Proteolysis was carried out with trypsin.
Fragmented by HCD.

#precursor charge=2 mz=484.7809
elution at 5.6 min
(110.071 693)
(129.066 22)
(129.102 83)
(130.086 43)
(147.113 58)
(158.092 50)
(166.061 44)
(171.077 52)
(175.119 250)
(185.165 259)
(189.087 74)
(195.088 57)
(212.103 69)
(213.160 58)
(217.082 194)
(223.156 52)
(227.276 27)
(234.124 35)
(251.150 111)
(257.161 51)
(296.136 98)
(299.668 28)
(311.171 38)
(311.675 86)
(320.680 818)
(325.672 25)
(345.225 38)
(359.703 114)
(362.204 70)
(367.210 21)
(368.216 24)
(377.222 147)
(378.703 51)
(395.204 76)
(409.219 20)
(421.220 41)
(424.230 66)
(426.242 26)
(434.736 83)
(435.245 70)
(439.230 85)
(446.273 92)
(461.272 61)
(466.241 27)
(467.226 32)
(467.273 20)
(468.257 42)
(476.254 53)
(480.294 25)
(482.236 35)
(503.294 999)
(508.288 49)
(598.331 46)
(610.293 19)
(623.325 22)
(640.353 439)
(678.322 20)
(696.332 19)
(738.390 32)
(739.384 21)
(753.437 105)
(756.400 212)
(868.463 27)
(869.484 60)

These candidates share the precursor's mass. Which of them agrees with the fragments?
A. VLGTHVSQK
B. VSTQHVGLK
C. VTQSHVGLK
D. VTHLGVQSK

(A)
Matches among the b and y ions: 11 for A, 3 for B, 3 for C and 7 for D.

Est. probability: 0.99
Annotated peaks: 147.113 (y1); 362.204 (y3); 461.272 (y4); 598.331 (y5); 299.668 (y5^2); 756.400 (y7); 378.703 (y7^2); 869.484 (y8); 435.245 (y8^2); 213.160 (b2); 508.288 (b5); 129.102 (y1-H2O); 130.086 (y1-NH3); 257.161 (y2-H2O); 738.390 (y7-H2O); 426.242 (y8-H2O^2); 185.165 (a2); 480.294 (a5); 296.136 (internal-GTH); 395.204 (internal-GTHV); 409.219 (internal-LGTH); 110.071 (imm. H)